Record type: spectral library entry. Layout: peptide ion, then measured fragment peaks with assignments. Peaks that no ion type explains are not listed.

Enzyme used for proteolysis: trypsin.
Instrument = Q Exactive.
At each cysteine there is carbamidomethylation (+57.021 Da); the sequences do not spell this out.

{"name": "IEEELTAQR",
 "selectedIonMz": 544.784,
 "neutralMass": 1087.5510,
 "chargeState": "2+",
 "mzs": [84.0452, 86.0971, 101.0715, 102.0554, 175.1191, 215.1391, 229.1293, 231.0976, 241.0821, 243.1343, 259.0927, 303.1786, 357.1880, 372.1757, 374.2150, 388.1359, 458.2361, 475.2623, 588.3461, 699.3760, 717.3894, 828.4199, 846.4317, 957.4652, 975.4746],
 "intensities": [4.7, 100.0, 4.3, 7.5, 24.8, 42.1, 6.2, 2.7, 7.2, 28.7, 7.6, 4.6, 2.4, 5.8, 14.0, 3.4, 3.2, 34.1, 32.2, 3.7, 36.3, 11.1, 96.2, 10.3, 40.2],
 "ion": ["immonium E-H2O", "immonium L/I", "immonium Q", "immonium E", "y1", "a2", "y4-H2O++", "int. EE-CO", "int. EE-H2O", "b2", "int. EE", "y2", "y3-NH3", "b3", "y3", "int. EEE", "y4-NH3", "y4", "y5", "y6-H2O", "y6", "y7-H2O", "y7", "y8-H2O", "y8"]}
Posterior probability: 0.99